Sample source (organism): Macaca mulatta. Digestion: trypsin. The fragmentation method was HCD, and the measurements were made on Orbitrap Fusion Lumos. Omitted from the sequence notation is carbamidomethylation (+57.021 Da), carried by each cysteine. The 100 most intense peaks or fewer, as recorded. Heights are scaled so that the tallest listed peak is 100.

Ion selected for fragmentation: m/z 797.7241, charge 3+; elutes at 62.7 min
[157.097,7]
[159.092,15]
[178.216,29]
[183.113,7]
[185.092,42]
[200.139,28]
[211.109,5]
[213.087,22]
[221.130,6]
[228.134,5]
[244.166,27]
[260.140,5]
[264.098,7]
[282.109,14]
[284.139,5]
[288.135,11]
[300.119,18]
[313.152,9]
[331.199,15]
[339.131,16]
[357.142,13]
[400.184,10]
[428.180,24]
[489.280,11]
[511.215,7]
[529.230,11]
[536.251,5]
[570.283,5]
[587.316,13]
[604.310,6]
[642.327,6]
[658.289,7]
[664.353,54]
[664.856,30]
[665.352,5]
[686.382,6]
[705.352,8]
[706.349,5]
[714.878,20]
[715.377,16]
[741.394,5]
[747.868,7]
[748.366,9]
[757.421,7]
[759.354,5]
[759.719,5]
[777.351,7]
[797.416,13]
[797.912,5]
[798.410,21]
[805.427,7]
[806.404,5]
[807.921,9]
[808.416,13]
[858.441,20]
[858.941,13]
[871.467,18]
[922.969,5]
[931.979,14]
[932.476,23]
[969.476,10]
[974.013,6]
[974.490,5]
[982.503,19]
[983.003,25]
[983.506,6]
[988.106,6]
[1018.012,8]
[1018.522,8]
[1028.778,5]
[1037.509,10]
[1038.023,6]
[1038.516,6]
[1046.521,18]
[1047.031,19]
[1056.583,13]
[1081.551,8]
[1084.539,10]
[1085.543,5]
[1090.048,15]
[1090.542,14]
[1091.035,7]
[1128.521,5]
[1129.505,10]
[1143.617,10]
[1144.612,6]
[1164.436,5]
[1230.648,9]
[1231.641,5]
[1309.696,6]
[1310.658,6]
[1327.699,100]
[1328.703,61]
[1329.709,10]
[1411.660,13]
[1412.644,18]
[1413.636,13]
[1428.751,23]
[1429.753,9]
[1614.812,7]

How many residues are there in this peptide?
A total of 23 residues.

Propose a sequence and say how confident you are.
DPSGATFTWTPSSGKNAVQQSPK (confidence 0.99)

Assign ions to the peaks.
244.166 [y2], 331.199 [y3], 587.316 [y5], 686.382 [y6], 757.421 [y7], 871.467 [y8], 1056.583 [y10], 1143.617 [y11], 1230.648 [y12], 1327.699 [y13], 664.353 [y13++], 1428.751 [y14], 714.878 [y14++], 1614.812 [y15], 807.921 [y15++], 858.441 [y16++], 931.979 [y17++], 982.503 [y18++], 1018.012 [y19++], 1046.521 [y20++], 1090.048 [y21++], 213.087 [b2], 300.119 [b3], 357.142 [b4], 428.180 [b5], 529.230 [b6], 777.351 [b8], 157.097 [y3-H2O++], 221.130 [y4-H2O++], 570.283 [y5-NH3], 1309.696 [y13-H2O], 1310.658 [y13-NH3], 922.969 [y17-H2O++], 1038.023 [y20-NH3++], 282.109 [b3-H2O], 339.131 [b4-H2O], 511.215 [b6-H2O], 658.289 [b7-H2O], 185.092 [a2], 400.184 [a5], 200.139 [int(VQ-CO)], 228.134 [int(VQ)], 260.140 [int(TW-CO)], 288.135 [int(TW)], 313.152 [int(QSP)], 536.251 [int(TFTW)], 159.092 [immonium W], 664.856 [y13++ isotope], 665.352 [y13++ 2nd isotope], 715.377 [y14++ isotope], 808.416 [y15++ isotope], 858.941 [y16++ isotope], 932.476 [y17++ isotope], 983.003 [y18++ isotope], 983.506 [y18++ 2nd isotope], 1018.522 [y19++ isotope], 1038.516 [y20-NH3++ isotope], 1047.031 [y20++ isotope], 1090.542 [y21++ isotope], 1091.035 [y21++ 2nd isotope], 1144.612 [y11 isotope], 1231.641 [y12 isotope], 1328.703 [y13 isotope], 1329.709 [y13 2nd isotope], 1429.753 [y14 isotope]

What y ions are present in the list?
y2, y3, y5, y6, y7, y8, y10, y11, y12, y13, y14, y15, y16, y17, y18, y19, y20 and y21.